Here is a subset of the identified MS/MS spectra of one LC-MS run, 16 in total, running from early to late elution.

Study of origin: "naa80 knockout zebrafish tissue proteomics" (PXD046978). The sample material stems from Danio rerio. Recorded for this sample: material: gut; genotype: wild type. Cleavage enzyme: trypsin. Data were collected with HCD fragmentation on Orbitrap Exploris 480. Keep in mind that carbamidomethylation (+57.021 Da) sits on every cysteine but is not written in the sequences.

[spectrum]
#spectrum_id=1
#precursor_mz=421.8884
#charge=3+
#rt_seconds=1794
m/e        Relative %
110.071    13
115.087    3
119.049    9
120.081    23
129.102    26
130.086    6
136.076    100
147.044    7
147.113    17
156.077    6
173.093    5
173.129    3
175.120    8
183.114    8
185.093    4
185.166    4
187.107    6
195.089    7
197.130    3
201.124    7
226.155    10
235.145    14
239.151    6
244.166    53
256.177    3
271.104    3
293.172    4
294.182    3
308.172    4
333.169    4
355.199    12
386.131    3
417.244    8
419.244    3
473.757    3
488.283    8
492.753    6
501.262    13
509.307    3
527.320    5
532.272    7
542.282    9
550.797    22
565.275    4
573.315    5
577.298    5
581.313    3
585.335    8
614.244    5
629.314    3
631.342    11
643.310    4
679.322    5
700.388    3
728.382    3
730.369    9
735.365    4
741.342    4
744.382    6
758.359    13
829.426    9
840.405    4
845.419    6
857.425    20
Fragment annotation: 120.08 F immonium; 129.10 y1-H2O+; 130.09 y1-NH3+; 136.08 Y immonium; 147.11 y1+; 187.11 y3++; 226.16 y2-H2O+; 235.15 a2+; 244.17 y2+; 256.18 internal-VR; 355.20 y3-H2O+; 419.24 b3+; 492.75 y9-NH3++; 501.26 y9++; 542.28 y10-NH3++; 550.80 y10++; 573.32 b5+; 577.30 y5+; 744.38 b7+; 845.42 y8+
Shortlist: {"YVRPGNGFEPK": "firm"}
Precursor mass error: +2.1 ppm
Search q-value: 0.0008

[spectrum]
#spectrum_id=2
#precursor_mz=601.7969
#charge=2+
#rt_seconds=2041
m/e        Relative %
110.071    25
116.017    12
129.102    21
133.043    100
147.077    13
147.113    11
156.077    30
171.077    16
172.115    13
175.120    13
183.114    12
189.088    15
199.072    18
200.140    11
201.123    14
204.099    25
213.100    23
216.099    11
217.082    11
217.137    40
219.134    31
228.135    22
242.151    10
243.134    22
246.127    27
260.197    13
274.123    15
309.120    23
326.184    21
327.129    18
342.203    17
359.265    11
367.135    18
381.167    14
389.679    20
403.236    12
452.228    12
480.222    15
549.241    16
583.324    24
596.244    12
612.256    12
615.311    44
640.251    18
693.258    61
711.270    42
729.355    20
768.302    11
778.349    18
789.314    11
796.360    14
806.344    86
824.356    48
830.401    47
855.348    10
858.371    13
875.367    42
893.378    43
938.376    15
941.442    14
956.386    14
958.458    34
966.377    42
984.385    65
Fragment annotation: 175.12 y1+; 217.14 a2+; 403.24 y3+; 615.31 y5+; 729.36 y6+; 830.40 y7+; 941.44 y8-NH3+; 958.46 y8+
Shortlist: {"MLQTNPDVER": "good"}
Precursor mass error: +2.6 ppm
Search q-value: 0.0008

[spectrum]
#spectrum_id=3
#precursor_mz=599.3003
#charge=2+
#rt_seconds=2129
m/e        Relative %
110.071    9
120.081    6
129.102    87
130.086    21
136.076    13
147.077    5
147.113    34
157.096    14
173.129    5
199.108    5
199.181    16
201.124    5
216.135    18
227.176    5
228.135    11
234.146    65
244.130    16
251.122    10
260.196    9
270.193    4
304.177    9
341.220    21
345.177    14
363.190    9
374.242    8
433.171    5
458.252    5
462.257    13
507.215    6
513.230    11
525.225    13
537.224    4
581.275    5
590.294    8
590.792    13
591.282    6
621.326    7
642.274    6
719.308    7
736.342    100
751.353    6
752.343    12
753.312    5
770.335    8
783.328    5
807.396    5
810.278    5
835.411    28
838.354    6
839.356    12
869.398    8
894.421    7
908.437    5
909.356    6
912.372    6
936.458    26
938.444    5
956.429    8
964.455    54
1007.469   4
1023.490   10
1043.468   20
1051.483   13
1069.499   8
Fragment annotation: 120.08 F immonium; 129.10 y1-H2O+; 130.09 y1-NH3+; 136.08 Y immonium; 147.11 y1+; 216.14 y2-H2O+; 234.15 y2+; 304.18 b2+; 345.18 y3-H2O+; 363.19 y3+; 433.17 internal-PGYD; 458.25 b4+; 462.26 y4+; 590.29 parent-H2O++; 590.79 parent-NH3++; 736.34 b6+; 835.41 b7+; 894.42 y8+; 936.46 a8+; 964.46 b8+; 1023.49 y9-H2O+; 1051.48 b9+
Shortlist: {"RFPGYDVESK": "firm"}
Precursor mass error: +2.9 ppm
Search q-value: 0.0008

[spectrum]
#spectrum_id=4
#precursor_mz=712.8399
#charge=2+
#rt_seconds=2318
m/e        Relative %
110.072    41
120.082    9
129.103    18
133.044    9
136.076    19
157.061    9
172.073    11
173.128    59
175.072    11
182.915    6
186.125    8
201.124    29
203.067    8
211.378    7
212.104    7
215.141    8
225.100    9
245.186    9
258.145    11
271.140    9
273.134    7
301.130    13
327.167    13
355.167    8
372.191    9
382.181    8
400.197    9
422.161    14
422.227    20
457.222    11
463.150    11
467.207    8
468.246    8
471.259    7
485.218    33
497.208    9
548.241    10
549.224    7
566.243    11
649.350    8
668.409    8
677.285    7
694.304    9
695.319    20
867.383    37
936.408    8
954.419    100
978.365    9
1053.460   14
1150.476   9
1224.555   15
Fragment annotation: 129.10 y1-H2O+; 133.04 C(cam) immonium; 157.06 internal-SS-H2O; 172.07 internal-GN; 173.13 a2+; 175.07 internal-SS; 201.12 b2+; 258.15 b3+; 271.14 internal-GNV; 355.17 b4-NH3+; 372.19 b4+; 422.23 y4+; 471.26 b5+; 867.38 y8+; 936.41 y9-H2O+; 954.42 y9+; 1224.56 y12+
Shortlist: {"SLGNVSGCDISSTK": "good"}
Precursor mass error: +2.8 ppm
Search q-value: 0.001

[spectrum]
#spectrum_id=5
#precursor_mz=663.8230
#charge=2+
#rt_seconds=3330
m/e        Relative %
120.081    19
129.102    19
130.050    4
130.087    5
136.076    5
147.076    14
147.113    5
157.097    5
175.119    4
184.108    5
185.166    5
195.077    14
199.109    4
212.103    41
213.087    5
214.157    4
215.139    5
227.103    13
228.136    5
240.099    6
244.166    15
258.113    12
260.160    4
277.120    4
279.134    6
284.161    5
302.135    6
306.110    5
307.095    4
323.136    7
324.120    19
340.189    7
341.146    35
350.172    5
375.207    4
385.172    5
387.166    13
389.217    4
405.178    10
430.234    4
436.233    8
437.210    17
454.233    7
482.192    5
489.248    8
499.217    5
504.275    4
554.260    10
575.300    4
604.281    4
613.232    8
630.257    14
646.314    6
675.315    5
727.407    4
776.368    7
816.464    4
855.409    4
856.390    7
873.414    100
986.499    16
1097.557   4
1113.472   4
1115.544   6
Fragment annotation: 129.10 y1-H2O+; 130.09 y1-NH3+; 147.11 y1+; 184.11 a2+; 195.08 b2-NH3+; 199.11 internal-PT; 212.10 b2+; 227.10 internal-PE; 244.17 y2+; 323.14 b3-H2O+; 324.12 b3-NH3+; 340.19 internal-PEL; 341.15 b3+; 375.21 y3+; 385.17 internal-PTAD; 437.21 y8++; 454.23 b4+; 489.25 y4+; 499.22 internal-PTADN; 604.28 y5+; 630.26 internal-PTADNM; 675.32 y6+; 776.37 y7+; 855.41 y8-H2O+; 856.39 y8-NH3+; 873.41 y8+; 986.50 y9+; 1115.54 y10+
Shortlist: {"NPELPTADNMPK": "firm"}
Precursor mass error: +2.2 ppm
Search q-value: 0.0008

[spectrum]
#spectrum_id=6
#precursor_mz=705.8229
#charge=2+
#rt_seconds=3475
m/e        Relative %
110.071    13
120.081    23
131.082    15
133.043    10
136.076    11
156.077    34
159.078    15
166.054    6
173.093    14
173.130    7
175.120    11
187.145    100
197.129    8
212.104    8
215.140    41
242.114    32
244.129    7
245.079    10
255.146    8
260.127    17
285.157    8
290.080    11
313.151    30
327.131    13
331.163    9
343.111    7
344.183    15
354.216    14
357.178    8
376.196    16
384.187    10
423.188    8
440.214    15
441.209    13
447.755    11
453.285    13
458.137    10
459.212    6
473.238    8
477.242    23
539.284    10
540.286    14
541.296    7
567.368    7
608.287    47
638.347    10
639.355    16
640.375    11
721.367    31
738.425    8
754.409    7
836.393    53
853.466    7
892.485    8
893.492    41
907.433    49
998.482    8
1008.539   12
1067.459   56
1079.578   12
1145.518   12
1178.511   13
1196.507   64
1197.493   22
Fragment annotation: 131.08 internal-TG-CO; 133.04 C(cam) immonium; 159.08 internal-TG; 175.12 y1+; 187.15 a2+; 197.13 b2-H2O+; 215.14 b2+; 290.08 internal-EC; 344.18 b3+; 376.20 y4+; 477.24 y5+; 608.29 y6+; 721.37 y7+; 836.39 y8+; 907.43 y9+; 1067.46 y10+; 1178.51 y11-H2O+; 1196.51 y11+
Shortlist: {"TLECADIMTGGSR": "firm"}
Precursor mass error: +2.4 ppm
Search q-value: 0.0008

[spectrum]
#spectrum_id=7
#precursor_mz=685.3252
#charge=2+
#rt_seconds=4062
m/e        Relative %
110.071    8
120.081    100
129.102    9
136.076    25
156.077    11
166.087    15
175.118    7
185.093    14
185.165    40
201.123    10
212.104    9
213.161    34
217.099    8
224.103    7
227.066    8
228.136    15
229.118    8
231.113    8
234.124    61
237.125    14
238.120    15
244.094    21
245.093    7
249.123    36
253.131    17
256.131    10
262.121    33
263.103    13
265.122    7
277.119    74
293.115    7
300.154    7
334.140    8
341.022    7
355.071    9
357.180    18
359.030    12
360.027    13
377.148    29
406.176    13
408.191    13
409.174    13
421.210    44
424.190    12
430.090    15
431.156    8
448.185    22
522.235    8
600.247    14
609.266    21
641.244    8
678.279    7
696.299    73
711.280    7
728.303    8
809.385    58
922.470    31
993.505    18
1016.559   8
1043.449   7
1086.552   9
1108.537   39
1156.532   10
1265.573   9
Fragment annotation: 120.08 F immonium; 129.10 y1-H2O+; 201.12 internal-IS; 234.12 a2+; 245.09 b2-NH3+; 262.12 b2+; 263.10 internal-FD; 300.15 internal-DAL; 334.14 internal-FDA; 377.15 b3+; 408.19 y3+; 431.16 b4-NH3+; 448.19 b4+; 522.24 y4+; 609.27 y5+; 696.30 y6+; 809.39 y7+; 922.47 y8+; 993.51 y9+; 1108.54 y10+
Shortlist: {"NFDALISSNCTK": "firm"}
Precursor mass error: +1.1 ppm
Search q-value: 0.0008

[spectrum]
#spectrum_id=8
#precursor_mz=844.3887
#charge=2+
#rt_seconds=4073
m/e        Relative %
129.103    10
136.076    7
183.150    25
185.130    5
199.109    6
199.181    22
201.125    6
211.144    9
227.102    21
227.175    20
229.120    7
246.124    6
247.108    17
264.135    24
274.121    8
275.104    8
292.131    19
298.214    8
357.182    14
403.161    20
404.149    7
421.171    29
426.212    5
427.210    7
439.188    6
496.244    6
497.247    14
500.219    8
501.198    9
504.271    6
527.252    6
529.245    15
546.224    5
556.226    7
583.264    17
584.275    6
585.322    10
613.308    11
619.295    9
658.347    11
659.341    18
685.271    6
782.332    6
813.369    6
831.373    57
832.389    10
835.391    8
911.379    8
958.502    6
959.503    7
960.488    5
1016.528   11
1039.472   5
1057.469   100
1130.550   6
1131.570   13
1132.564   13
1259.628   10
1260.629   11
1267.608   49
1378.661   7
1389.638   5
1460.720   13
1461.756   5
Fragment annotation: 129.10 y1-H2O+; 136.08 Y immonium; 183.15 internal-PI-CO; 199.11 internal-EP-CO; 201.13 internal-VE-CO; 211.14 internal-PI; 227.10 internal-EP; 229.12 internal-VE; 264.14 a2+; 274.12 b2-H2O+; 275.10 b2-NH3+; 292.13 b2+; 403.16 b3-H2O+; 404.15 b3-NH3+; 421.17 b3+; 500.22 b4-H2O+; 501.20 b4-NH3+; 504.27 y4+; 529.25 y9++; 556.23 internal-PDDVE; 613.31 b5-H2O+; 619.30 y5+; 685.27 internal-PDDVEE; 813.37 y7-H2O+; 831.37 y7+; 835.39 parent-H2O++; 1039.47 y9-H2O+; 1057.47 y9+; 1267.61 y11+; 1378.66 y12-H2O+
Shortlist: {"QYEPIPEPDDVEEK": "good"}
Precursor mass error: +0.2 ppm
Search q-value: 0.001

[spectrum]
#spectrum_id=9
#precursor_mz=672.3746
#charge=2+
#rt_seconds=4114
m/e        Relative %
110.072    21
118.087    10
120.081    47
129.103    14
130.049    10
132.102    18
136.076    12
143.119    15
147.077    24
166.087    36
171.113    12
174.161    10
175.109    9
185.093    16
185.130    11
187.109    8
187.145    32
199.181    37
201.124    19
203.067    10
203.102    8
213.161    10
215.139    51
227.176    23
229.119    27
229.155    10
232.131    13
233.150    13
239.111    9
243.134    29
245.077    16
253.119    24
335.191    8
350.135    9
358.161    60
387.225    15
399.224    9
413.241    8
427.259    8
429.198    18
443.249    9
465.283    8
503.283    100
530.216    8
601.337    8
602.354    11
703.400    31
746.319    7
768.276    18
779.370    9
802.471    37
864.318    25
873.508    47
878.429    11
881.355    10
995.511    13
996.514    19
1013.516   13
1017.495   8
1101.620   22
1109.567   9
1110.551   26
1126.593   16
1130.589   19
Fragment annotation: 129.10 y1-H2O+; 215.14 a2+; 243.13 b2+; 335.19 y3+; 358.16 b3+; 399.22 internal-DIAV; 429.20 internal-EDIA; 503.28 y5+; 602.35 y6+; 703.40 y7+; 802.47 y8+; 873.51 y9+; 1101.62 y11+
Shortlist: {"IEDIAVTVPASTK": "firm"}
Precursor mass error: +0.2 ppm
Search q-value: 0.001

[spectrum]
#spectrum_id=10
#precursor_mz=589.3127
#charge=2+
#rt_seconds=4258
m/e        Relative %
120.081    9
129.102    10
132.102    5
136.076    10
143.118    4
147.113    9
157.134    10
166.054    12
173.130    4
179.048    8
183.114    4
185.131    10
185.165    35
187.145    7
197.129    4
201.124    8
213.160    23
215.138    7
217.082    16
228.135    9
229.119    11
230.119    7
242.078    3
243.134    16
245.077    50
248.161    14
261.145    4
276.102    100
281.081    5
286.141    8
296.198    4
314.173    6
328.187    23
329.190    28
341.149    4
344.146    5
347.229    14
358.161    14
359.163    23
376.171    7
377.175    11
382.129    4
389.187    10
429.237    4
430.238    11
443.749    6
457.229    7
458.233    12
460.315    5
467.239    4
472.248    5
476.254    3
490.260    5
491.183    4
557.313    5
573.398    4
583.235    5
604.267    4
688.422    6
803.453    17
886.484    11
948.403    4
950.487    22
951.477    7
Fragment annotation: 129.10 y1-H2O+; 147.11 y1+; 228.14 b3+; 248.16 y2+; 347.23 y3+; 460.32 y4+; 467.24 y8-NH3++; 557.31 parent-CH4SO++; 573.40 y5+; 688.42 y6+; 803.45 y7+; 886.48 y8-CH4SO+; 950.49 y8+
Shortlist: {"GGIM[+15.9949]DDLIVTK": "good"}
Precursor mass error: +4.1 ppm
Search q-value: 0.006

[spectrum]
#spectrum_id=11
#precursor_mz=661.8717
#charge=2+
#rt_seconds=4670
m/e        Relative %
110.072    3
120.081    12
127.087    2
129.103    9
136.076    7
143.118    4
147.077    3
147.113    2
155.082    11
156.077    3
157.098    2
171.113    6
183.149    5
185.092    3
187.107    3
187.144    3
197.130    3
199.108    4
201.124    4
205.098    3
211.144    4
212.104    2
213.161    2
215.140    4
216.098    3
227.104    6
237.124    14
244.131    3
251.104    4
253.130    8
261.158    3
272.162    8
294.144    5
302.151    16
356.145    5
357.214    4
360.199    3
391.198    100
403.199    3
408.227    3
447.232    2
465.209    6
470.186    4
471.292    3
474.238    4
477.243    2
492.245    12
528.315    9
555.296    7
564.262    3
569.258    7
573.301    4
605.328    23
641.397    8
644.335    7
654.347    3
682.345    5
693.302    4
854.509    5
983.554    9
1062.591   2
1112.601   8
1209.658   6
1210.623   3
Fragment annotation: 129.10 y1-H2O+; 147.11 y1+; 183.15 a2+; 211.14 b2+; 244.13 y2-NH3+; 261.16 y2+; 356.15 internal-PEE; 357.21 y3-NH3+; 470.19 internal-PEEN; 471.29 y4+; 528.32 y5+; 569.26 internal-PEENV; 605.33 y11++; 641.40 y6+; 654.35 a6+; 682.35 b6+; 854.51 y8+; 983.55 y9+; 1062.59 b10+; 1112.60 y10+; 1209.66 y11+
Shortlist: {"IPEENVLGPLNK": "firm"}
Precursor mass error: +3.5 ppm
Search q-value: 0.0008

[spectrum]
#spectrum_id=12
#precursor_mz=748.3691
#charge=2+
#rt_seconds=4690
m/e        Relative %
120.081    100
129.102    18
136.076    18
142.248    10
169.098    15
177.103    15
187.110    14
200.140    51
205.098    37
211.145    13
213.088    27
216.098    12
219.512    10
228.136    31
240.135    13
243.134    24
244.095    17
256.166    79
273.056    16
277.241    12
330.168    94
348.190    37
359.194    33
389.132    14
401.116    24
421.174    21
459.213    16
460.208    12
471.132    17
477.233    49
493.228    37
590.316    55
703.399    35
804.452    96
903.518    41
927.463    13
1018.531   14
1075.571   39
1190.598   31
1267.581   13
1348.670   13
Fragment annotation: 120.08 F immonium; 129.10 y1-H2O+; 177.10 a2+; 205.10 b2+; 216.10 internal-EN-CO; 243.13 internal-IE; 244.10 internal-EN; 348.19 y3+; 389.13 internal-TDGD; 421.17 b4+; 460.21 y4-NH3+; 477.23 y4+; 590.32 y5+; 703.40 y6+; 804.45 y7+; 903.52 y8+; 1075.57 y10+; 1190.60 y11+; 1348.67 y13+
Shortlist: {"FGTDGDVTLIENSK": "firm"}
Precursor mass error: +2.3 ppm
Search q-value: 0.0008

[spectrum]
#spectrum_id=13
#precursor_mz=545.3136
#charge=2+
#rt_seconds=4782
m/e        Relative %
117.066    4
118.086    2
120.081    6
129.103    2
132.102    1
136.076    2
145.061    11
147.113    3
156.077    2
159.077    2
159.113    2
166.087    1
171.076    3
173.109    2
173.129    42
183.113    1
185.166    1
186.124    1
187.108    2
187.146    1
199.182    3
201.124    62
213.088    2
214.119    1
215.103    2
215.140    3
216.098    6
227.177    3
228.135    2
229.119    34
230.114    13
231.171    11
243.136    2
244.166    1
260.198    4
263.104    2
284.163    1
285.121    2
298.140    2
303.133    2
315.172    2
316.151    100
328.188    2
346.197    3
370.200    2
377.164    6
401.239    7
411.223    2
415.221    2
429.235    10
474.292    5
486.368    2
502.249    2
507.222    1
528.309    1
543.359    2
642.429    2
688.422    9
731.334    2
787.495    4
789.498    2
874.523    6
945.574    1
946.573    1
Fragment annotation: 117.07 a2+; 129.10 y1-H2O+; 145.06 b2+; 147.11 y1+; 216.10 b3+; 260.20 y2+; 285.12 b4-H2O+; 303.13 b4+; 486.37 y4+; 688.42 y6+; 787.50 y7+; 874.52 y8+; 945.57 y9+; 946.57 y9+ isotope
Shortlist: {"SGASVSDLILK": "good"}
Precursor mass error: +4.5 ppm
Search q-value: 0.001

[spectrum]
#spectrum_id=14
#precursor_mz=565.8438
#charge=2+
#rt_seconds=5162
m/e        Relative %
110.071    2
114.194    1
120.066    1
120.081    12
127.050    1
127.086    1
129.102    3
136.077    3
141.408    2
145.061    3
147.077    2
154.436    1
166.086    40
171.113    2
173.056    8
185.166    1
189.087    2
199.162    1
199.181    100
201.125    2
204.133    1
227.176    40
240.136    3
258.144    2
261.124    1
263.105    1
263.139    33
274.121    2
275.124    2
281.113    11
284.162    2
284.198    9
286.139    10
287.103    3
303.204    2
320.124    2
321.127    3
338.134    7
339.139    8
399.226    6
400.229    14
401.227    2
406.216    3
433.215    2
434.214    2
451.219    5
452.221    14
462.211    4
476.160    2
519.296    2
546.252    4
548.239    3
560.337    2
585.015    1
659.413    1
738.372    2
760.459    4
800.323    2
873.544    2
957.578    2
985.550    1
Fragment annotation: 127.05 b2-H2O+; 129.10 y1-H2O+; 145.06 b2+; 204.13 y2+; 240.14 b3-H2O+; 258.14 b3+; 303.20 y3+; 560.34 y6+; 659.41 y7+; 760.46 y8+; 873.54 y9+
Shortlist: {"GSIITVGSIVGK": "good"}
Precursor mass error: +2.1 ppm
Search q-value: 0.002

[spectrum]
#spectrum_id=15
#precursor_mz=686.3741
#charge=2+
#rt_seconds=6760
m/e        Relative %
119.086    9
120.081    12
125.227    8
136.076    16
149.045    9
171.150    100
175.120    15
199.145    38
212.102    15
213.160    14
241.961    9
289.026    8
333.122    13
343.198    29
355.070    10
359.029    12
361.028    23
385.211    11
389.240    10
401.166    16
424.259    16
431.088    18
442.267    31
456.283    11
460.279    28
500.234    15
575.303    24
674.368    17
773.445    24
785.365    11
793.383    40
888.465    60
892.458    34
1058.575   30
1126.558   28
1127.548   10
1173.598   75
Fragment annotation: 171.15 a2+; 199.15 b2+; 385.21 internal-VDGL; 389.24 y3+; 401.17 internal-DGLD; 442.27 y4-H2O+; 460.28 y4+; 575.30 y5+; 674.37 y6+; 773.45 y7+; 888.47 y8+; 1058.58 y10+; 1173.60 y11+
Shortlist: {"VVDGLDVVDAIEK": "firm"}
Precursor mass error: +3.2 ppm
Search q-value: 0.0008

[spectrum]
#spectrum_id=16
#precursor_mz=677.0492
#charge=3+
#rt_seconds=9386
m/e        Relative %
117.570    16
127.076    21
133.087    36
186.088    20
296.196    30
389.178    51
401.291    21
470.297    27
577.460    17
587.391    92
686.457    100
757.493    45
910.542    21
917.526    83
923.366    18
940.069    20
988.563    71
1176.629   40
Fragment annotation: 186.09 internal-GQ; 296.20 b3-H2O+; 401.29 y3+; 470.30 b5+; 587.39 y5+; 686.46 y6+; 757.49 y7+; 910.54 b10+; 917.53 y8+; 988.56 y9+; 1176.63 y11+
Shortlist: {"VTIVGVGQVGMACAVSVLLR": "good"}
Precursor mass error: +1.7 ppm
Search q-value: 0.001